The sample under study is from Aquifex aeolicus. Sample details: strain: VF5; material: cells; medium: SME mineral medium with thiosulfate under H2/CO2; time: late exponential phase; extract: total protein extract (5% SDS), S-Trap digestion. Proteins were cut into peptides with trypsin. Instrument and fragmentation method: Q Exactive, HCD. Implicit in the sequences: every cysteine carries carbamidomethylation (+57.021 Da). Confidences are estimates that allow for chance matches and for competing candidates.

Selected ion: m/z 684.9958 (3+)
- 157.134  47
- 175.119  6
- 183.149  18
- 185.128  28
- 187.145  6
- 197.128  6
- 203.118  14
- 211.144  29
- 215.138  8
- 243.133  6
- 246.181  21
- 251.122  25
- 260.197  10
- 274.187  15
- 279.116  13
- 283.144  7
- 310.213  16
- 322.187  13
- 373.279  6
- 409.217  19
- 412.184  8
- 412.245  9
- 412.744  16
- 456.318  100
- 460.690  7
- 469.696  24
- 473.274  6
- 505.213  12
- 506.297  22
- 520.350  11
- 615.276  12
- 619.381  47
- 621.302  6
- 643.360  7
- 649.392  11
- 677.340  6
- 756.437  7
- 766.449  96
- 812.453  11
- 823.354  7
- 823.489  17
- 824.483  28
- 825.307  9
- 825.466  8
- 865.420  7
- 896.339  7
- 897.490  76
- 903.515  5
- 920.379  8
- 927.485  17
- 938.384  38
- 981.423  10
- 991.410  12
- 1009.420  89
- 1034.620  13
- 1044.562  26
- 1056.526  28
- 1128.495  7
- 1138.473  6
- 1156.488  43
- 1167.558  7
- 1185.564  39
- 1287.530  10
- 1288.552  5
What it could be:
  IAHSPDSDDAFMFYPLVK (confidence 0.99)
Mods: none | Monoisotopic mass: 2051.9663 Da | Error: -0.3 ppm | Share of listed intensity explained: 69% | Backbone bonds with an ion: 12 of 17 | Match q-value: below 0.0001 | Protein match: 1,4-dihydroxy-6-naphtoate synthase (mqnD, O66654) | Position in protein: 5-22 | Species: Aquifex aeolicus
Interpreted peaks:
246.18  y_2
456.32  y_4
619.38  y_5
766.45  y_6
897.49  y_7
1044.56  y_8
185.13  b_2
322.19  b_3
409.22  b_4
621.30  b_6
823.35  b_8
412.18  b_8(2+)
938.38  b_9
469.70  b_9(2+)
1009.42  b_10
505.21  b_10(2+)
1156.49  b_11
1287.53  b_12
920.38  b_9-18
460.69  b_9-18(2+)
991.41  b_10-18
1138.47  b_11-18
157.13  a_2
981.42  a_10
1128.50  a_11
183.15  internal PL-28
211.14  internal PL
251.12  internal FM-28
279.12  internal FM
310.21  internal PLV
473.27  internal YPLV
Another precursor seems to contribute: ALEEDYEFLLK, 2+, precursor 685.35. Ions: y_2 260.20, y_3 373.28, y_4 520.35, y_5 649.39, y_6 812.45, y_7 927.49, y_8 1056.53, y_9 1185.56